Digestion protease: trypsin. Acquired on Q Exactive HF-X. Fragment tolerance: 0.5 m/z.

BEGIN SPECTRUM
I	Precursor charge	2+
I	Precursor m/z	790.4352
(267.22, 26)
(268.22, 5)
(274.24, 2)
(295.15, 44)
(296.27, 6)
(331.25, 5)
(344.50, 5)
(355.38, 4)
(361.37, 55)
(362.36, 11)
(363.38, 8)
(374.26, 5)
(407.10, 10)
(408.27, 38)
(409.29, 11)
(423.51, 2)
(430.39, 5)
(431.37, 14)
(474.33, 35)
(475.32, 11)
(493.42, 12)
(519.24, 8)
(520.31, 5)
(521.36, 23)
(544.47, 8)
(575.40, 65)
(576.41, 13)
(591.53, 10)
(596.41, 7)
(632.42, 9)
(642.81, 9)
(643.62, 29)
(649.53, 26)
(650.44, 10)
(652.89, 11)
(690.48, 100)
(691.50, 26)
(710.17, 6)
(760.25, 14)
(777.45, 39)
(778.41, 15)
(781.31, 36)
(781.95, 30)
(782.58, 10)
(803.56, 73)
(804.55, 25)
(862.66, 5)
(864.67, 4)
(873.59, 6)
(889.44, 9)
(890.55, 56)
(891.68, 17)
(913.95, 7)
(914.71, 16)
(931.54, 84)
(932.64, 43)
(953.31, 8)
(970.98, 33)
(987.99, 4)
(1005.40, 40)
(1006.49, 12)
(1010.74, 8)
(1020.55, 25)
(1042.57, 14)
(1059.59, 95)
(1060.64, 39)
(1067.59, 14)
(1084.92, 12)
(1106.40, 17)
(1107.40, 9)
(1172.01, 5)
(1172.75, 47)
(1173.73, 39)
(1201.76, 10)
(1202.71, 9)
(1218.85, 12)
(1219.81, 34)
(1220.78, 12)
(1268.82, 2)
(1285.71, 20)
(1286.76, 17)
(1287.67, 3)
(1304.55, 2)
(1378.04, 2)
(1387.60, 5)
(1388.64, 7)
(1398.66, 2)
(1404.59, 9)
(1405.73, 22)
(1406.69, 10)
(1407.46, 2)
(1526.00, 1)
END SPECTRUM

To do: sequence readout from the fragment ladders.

Converting the precursor at m/z 790.4352 (2+) to neutral mass gives 1578.856 Da.

y ions: C-terminus first, starting mass water plus a proton (19.018):
y2 361.37: +342.35 = possibly R + W
y3 474.33: +112.96 = L/I
y4 575.40: +101.07 = T
y5 690.48: +115.08 = D
y6 803.56: +113.08 = L/I
y7 931.54: +127.98 = K/Q
y8 1059.59: +128.05 = K/Q
y9 1172.75: +113.16 = L/I
y10 1285.71: +112.96 = L/I
The last y ion falls 294.15 short of MH+, which corresponds to possibly F + F, or F + M(+15.99), or M + Y, or M(+15.99) + M(+15.99)

We read the b series from the N-terminus, starting from a proton (1.007):
b2 295.15: +294.14 = possibly F + F, or F + M(+15.99), or M + Y, or M(+15.99) + M(+15.99)
b3 408.27: +113.12 = L/I
b4 521.36: +113.09 = L/I
b5 649.53: +128.17 = K/Q
b6 777.45: +127.92 = K/Q
b7 890.55: +113.10 = L/I
b ion 1219.81: +329.26 = a stretch that the mass alone does not identify
b ion 1405.73: +185.92 = W
Between the last b ion and the whole peptide (MH+ - H2O): 156.12 = R

Sequence with mass gaps: [294.14 Da]LL(K/Q)(K/Q)LDTLWR. L = Leu or Ile.

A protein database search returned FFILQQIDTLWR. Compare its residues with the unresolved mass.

294.14: FF, 294.137 by calculation
Peptide mass: 1578.856 Da (calculated).

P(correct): 99%
Peak assignments: 267.22 -> a2 | 295.15 -> b2 | 361.37 -> y2 | 362.36 -> y2 M+1 | 408.27 -> b3 | 409.29 -> b3 M+1 | 474.33 -> y3 | 475.32 -> y3 M+1 | 493.42 -> a4 | 521.36 -> b4 | 575.40 -> y4 | 576.41 -> y4 M+1 | 632.42 -> b5-NH3 | 643.62 -> y10++ | 649.53 -> b5 | 650.44 -> b5 M+1 | 690.48 -> y5 | 691.50 -> y5 M+1 | 777.45 -> b6 | 778.41 -> b6 M+1 | 781.31 -> parent-H2O++ | 803.56 -> y6 | 804.55 -> y6 M+1 | 873.59 -> b7-NH3 | 890.55 -> b7 | 891.68 -> b7 M+1 | 931.54 -> y7 | 932.64 -> y7 M+1 | 1042.57 -> y8-NH3 | 1059.59 -> y8 | 1060.64 -> y8 M+1 | 1172.75 -> y9 | 1173.73 -> y9 M+1 | 1201.76 -> b10-H2O | 1219.81 -> b10 | 1220.78 -> b10 M+1 | 1268.82 -> y10-NH3 | 1285.71 -> y10 | 1286.76 -> y10 M+1 | 1388.64 -> b11-NH3 | 1405.73 -> b11 | 1406.69 -> b11 M+1